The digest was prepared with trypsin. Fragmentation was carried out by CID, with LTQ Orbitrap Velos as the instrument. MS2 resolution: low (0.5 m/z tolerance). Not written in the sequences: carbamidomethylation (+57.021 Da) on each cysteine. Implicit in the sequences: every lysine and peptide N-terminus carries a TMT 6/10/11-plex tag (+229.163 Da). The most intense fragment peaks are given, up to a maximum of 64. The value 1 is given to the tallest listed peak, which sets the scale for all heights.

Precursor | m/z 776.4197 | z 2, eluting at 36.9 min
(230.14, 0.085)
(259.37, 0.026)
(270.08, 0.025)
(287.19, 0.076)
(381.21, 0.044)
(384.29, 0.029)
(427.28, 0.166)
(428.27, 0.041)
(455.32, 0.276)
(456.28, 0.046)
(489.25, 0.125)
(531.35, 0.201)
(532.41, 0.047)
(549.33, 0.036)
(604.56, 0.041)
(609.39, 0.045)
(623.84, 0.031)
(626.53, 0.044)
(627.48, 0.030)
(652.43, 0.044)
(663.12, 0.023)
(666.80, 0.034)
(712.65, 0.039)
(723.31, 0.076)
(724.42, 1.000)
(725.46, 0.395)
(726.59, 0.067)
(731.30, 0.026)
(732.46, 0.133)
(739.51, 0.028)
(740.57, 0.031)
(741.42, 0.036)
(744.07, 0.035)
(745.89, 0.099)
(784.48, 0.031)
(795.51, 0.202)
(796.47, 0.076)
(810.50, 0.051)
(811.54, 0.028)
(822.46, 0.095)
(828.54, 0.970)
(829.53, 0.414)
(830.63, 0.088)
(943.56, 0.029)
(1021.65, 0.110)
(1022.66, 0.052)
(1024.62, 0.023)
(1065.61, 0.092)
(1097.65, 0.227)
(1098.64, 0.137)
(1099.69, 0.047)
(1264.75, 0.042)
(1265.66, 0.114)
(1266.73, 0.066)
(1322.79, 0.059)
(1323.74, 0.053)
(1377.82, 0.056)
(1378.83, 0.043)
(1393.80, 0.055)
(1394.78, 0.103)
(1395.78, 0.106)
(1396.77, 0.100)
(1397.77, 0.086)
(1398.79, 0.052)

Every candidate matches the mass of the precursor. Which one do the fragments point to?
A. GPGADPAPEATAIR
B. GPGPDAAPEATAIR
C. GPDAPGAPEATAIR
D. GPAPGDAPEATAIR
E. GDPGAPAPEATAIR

D.

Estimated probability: 0.99
Peak assignments: 531.35 y5; 828.54 y8; 943.56 y9; 1097.65 y11; 549.33 y11²⁺; 1265.66 y13; 287.19 b1; 384.29 b2; 455.32 b3; 609.39 b5; 724.42 b6; 795.51 b7; 1021.65 b9; 1264.75 b12; 1377.82 b13; 739.51 y7-H2O; 810.50 y8-H2O; 259.37 a1; 427.28 a3; 456.28 b3+i; 532.41 y5+i; 725.46 b6+i; 796.47 b7+i; 829.53 y8+i; 1022.66 b9+i; 1098.64 y11+i; 1266.73 y13+i; 1378.83 b13+i